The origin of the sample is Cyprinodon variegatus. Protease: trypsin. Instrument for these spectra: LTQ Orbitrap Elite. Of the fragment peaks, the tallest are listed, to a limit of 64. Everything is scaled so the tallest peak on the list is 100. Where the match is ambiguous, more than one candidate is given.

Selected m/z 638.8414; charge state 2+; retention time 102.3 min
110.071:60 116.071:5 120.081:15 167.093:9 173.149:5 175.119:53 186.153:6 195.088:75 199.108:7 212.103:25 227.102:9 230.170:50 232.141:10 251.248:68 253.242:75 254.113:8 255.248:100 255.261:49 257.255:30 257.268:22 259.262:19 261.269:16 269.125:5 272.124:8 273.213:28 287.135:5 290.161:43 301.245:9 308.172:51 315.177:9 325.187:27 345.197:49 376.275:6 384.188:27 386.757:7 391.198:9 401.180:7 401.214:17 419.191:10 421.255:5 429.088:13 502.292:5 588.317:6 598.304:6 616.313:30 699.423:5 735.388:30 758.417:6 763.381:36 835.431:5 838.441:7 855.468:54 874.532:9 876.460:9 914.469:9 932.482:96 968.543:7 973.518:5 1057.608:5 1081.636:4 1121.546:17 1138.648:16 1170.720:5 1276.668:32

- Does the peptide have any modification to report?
  Yes, this peptide carries a TMT 6/10/11-plex tag on the N-terminus.

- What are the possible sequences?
  (tmt)-DPSSFIPER (confidence 0.99)

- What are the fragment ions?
  175.119 y1 +R, 401.214 y3 +PE, 835.431 y7, 932.482 y8 +P, 345.197 b1 +(tmt)-D, 616.313 b4 +PSS, 763.381 b5 +F, 876.460 b6 +I, 973.518 b7 +P, 287.135 y2-NH3, 384.188 y3-NH3, 914.469 y8-H2O, 598.304 b4-H2O, 588.317 a4, 735.388 a5, 1276.668 precursor, 254.113 PSS-H2O internal, 272.124 PSS internal, 419.191 PSSF internal, 120.081 immonium F, 230.170 whole tag

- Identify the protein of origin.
  Cytochrome P450 1A (A0A3Q2CQH2), residues 428 to 436; it is shared, with other genes numbering 1.

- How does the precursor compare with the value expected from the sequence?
  The theoretical m/z is 638.8404, which gives an error of +1.6 ppm.

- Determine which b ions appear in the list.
  b1, b4, b5, b6 and b7.